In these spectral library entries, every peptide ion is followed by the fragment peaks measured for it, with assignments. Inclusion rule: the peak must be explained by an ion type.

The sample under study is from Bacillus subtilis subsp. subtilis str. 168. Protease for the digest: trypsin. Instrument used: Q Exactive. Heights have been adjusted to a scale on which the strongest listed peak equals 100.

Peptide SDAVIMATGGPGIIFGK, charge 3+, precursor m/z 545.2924
1) m/z 104.053 intensité 31 [imm M]
2) m/z 120.081 intensité 100 [imm F]
3) m/z 129.103 intensité 75 [y1-H2O]
4) m/z 130.087 intensité 42 [y1-NH3]
5) m/z 147.113 intensité 63 [y1]
6) m/z 175.072 intensité 25 [a2]
7) m/z 186.124 intensité 7 [y2-H2O]
8) m/z 203.067 intensité 39 [b2]
9) m/z 204.135 intensité 24 [y2]
10) m/z 212.103 intensité 10 [GGP internal]
11) m/z 268.165 intensité 35 [PGI internal]
12) m/z 274.104 intensité 51 [b3]
13) m/z 284.195 intensité 19 [AVI internal]
14) m/z 289.187 intensité 27 [y5^2]
15) m/z 345.177 intensité 10 [a4]
16) m/z 351.203 intensité 35 [y3]
17) m/z 373.172 intensité 32 [b4]
18) m/z 415.236 intensité 6 [AVIM internal]
19) m/z 464.289 intensité 22 [y4]
20) m/z 486.258 intensité 14 [b5]
21) m/z 617.297 intensité 7 [b6]
22) m/z 634.397 intensité 11 [y6]
23) m/z 731.446 intensité 40 [y7]
24) m/z 788.468 intensité 7 [y8]
25) m/z 845.488 intensité 26 [y9]
26) m/z 946.545 intensité 7 [y10]
How sure: 99%

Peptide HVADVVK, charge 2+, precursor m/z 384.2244
1) m/z 110.072 intensité 100 [imm H]
2) m/z 129.102 intensité 76 [y1-H2O]
3) m/z 130.086 intensité 56 [y1-NH3]
4) m/z 147.113 intensité 58 [y1]
5) m/z 209.140 intensité 31 [a2]
6) m/z 237.135 intensité 34 [b2]
7) m/z 246.182 intensité 16 [y2]
8) m/z 286.142 intensité 14 [VAD internal]
9) m/z 345.250 intensité 4 [y3]
10) m/z 423.199 intensité 31 [b4]
11) m/z 494.273 intensité 10 [a5]
12) m/z 522.267 intensité 35 [b5]
13) m/z 531.310 intensité 9 [y5]
14) m/z 630.382 intensité 10 [y6]
How sure: 95%

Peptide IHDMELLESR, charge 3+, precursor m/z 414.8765
1) m/z 102.055 intensité 16 [imm E]
2) m/z 104.053 intensité 5 [imm M]
3) m/z 110.072 intensité 16 [imm H]
4) m/z 158.093 intensité 13 [y1-NH3]
5) m/z 175.119 intensité 30 [y1]
6) m/z 187.094 intensité 3 [y3-H2O^2]
7) m/z 199.181 intensité 5 [LL-CO internal]
8) m/z 215.139 intensité 13 [EL-CO internal]
9) m/z 223.155 intensité 3 [a2]
10) m/z 227.175 intensité 4 [LL internal]
11) m/z 243.133 intensité 10 [EL internal]
12) m/z 245.124 intensité 15 [y2-NH3]
13) m/z 251.150 intensité 29 [b2]
14) m/z 253.092 intensité 12 [HD internal]
15) m/z 262.151 intensité 83 [y2]
16) m/z 366.177 intensité 46 [b3]
17) m/z 373.184 intensité 19 [y3-H2O]
18) m/z 374.167 intensité 4 [y3-NH3]
19) m/z 391.193 intensité 100 [y3]
20) m/z 469.224 intensité 4 [a4]
21) m/z 497.216 intensité 12 [b4]
22) m/z 504.277 intensité 56 [y4]
23) m/z 513.177 intensité 15 [HDME internal]
24) m/z 598.264 intensité 2 [a5]
25) m/z 617.363 intensité 19 [y5]
26) m/z 626.259 intensité 50 [b5]
27) m/z 739.343 intensité 16 [b6]
How sure: 99%

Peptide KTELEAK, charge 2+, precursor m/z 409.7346
1) m/z 101.108 intensité 5 [a1]
2) m/z 102.055 intensité 2 [imm E]
3) m/z 129.102 intensité 100 [y1-H2O]
4) m/z 130.087 intensité 23 [y1-NH3]
5) m/z 147.113 intensité 34 [y1]
6) m/z 200.140 intensité 7 [y2-H2O]
7) m/z 201.123 intensité 4 [y2-NH3]
8) m/z 212.139 intensité 3 [b2-H2O]
9) m/z 213.123 intensité 7 [b2-NH3]
10) m/z 218.150 intensité 52 [y2]
11) m/z 230.150 intensité 1 [b2]
12) m/z 314.172 intensité 4 [LEA internal]
13) m/z 329.181 intensité 10 [y3-H2O]
14) m/z 342.167 intensité 3 [b3-NH3]
15) m/z 347.195 intensité 8 [y3]
16) m/z 354.167 intensité 3 [ELE-H2O internal]
17) m/z 372.176 intensité 4 [ELE internal]
18) m/z 400.730 intensité 4 [precursor-H2O^2]
19) m/z 460.277 intensité 16 [y4]
20) m/z 472.276 intensité 1 [b4]
21) m/z 473.224 intensité 6 [TELE internal]
22) m/z 571.310 intensité 3 [y5-H2O]
23) m/z 583.310 intensité 2 [b5-H2O]
24) m/z 589.320 intensité 18 [y5]
25) m/z 601.316 intensité 5 [b5]
26) m/z 672.356 intensité 6 [b6]
27) m/z 690.367 intensité 56 [y6]
How sure: 99%

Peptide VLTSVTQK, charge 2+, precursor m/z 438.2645
1) m/z 129.102 intensité 22 [y1-H2O]
2) m/z 147.113 intensité 16 [y1]
3) m/z 185.165 intensité 100 [a2]
4) m/z 189.087 intensité 4 [TS internal]
5) m/z 197.128 intensité 7 [LT-H2O internal]
6) m/z 201.124 intensité 4 [VT internal]
7) m/z 212.103 intensité 14 [TQ-H2O internal]
8) m/z 213.160 intensité 28 [b2]
9) m/z 215.141 intensité 8 [LT internal]
10) m/z 230.113 intensité 12 [TQ internal]
11) m/z 275.172 intensité 13 [y2]
12) m/z 376.220 intensité 20 [y3]
13) m/z 389.204 intensité 4 [TSVT internal]
14) m/z 475.290 intensité 5 [y4]
15) m/z 562.324 intensité 17 [y5]
16) m/z 663.369 intensité 78 [y6]
17) m/z 776.455 intensité 7 [y7]
How sure: 99%